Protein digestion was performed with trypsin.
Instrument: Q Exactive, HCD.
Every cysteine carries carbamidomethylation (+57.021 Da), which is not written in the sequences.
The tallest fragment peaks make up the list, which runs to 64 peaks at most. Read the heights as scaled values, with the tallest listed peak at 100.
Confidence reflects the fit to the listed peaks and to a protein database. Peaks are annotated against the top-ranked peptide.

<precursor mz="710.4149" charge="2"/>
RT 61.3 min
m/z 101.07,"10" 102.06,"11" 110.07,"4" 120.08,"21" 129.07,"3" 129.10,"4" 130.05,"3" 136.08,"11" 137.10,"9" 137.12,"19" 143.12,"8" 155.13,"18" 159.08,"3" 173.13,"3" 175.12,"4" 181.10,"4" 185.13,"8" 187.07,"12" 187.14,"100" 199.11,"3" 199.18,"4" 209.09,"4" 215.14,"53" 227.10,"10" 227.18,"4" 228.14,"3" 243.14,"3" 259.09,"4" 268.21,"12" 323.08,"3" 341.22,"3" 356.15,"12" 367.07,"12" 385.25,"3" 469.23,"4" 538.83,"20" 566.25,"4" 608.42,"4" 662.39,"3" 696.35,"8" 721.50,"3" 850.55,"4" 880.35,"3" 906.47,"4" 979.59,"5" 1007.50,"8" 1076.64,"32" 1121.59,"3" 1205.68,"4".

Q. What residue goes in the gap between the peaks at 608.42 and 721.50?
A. The observed gap, 113.08, agrees with the residue mass of leucine or isoleucine (L/I), 113.08.

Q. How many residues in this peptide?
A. Peptide length = 12 residues.

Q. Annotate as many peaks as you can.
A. 155.13 y1 +K(+8.01) | 268.21 y2 +L | 608.42 y5 +NLI | 721.50 y6 +L | 850.55 y7 +E | 979.59 y8 +E | 1076.64 y9 +P | 538.83 y9^2+ | 1205.68 y10 +E | 215.14 b2 +TL | 137.12 y1-H2O | 187.14 a2 | 199.11 int(EP-CO) | 199.18 int(LI-CO) | 209.09 int(EP-H2O) | 227.10 int(EP) | 227.18 int(LI) | 228.14 int(LN) | 243.14 int(LE) | 259.09 int(EE) | 356.15 int(EPE) | 469.23 int(LEPE) | 696.35 int(PEELNL) | 102.06 Imm-E

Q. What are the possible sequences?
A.
* TLEPEELNLILK(+8.01) [99%]

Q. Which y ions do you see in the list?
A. y1, y2, y5, y6, y7, y8, y9 and y10.